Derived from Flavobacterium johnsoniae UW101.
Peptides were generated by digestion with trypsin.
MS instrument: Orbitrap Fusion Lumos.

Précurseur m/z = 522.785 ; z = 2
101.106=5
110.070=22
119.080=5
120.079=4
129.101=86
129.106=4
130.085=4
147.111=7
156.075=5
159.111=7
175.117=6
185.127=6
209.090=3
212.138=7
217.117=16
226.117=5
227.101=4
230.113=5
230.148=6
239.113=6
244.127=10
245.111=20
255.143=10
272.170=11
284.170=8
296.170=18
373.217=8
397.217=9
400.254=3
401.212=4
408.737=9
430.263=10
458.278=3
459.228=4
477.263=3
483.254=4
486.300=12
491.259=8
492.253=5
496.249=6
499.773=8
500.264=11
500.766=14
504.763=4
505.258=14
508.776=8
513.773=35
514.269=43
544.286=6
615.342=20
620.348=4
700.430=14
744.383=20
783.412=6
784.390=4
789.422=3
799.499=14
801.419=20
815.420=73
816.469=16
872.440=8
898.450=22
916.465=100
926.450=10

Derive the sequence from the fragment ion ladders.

The precursor ion (m/z 522.785, charge 2+) has a neutral mass of 1043.555 Da.

y ions, from the C-terminus, starting at water plus a proton (19.018):
y1 175.117: +156.099 = R
y2 272.170: +97.053 = P
y3 373.217: +101.047 = T
y4 486.300: +113.083 = L/I
y5 615.342: +129.042 = E
y6 744.383: +129.041 = E
y7 815.420: +71.037 = A
y8 916.465: +101.045 = T
Difference between MH+ and the last y ion: 128.10 = K

So the match is KTAEELTPR, and its mass works out to 1043.561 Da. Caveat: nothing in these steps tells L from I.

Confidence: 99%
Ion assignments:
- y1 +R, 175.117
- y2 +P, 272.170
- y3 +T, 373.217
- y4 +L, 486.300
- y5 +E, 615.342
- y6 +E, 744.383
- y7 +A, 815.420
- y8 +T, 916.465
- b2 +KT, 230.148
- y2-NH3, 255.143
- y8-H2O, 898.450
- b2-H2O, 212.138
- a1, 101.106
- precursor-NH3^2+, 514.269